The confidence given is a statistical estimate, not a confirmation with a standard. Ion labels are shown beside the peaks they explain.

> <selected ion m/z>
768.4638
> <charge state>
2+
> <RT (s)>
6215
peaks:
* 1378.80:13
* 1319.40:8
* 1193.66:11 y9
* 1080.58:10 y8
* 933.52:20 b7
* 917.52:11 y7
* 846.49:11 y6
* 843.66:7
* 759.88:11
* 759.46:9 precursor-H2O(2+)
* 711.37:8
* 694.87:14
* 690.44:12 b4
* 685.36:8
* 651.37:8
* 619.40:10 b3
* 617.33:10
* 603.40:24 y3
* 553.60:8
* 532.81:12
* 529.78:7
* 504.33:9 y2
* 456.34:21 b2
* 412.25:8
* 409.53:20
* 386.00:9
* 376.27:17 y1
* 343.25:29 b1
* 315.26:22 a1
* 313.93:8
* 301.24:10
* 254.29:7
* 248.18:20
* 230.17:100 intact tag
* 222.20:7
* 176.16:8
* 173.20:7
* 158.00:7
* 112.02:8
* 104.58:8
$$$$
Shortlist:
* (+229.16)-LLYAGADVQK(+229.16) [near certain]
Mods: a TMT 6/10/11-plex tag on the N-terminus and a TMT 6/10/11-plex tag on K10 | Calculated mass: 1534.9125 Da | Precursor error: +0.4 ppm | Cleavages seen: 7 of 9 | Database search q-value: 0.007 | Taxon: Homo sapiens

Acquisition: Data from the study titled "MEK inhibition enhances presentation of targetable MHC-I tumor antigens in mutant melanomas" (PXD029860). The material is from Homo sapiens. Experimental condition: strain: SK-MEL-2; material: melanoma cells. Digestion protease: trypsin. Recorded with HCD fragmentation (instrument: Orbitrap Exploris 480).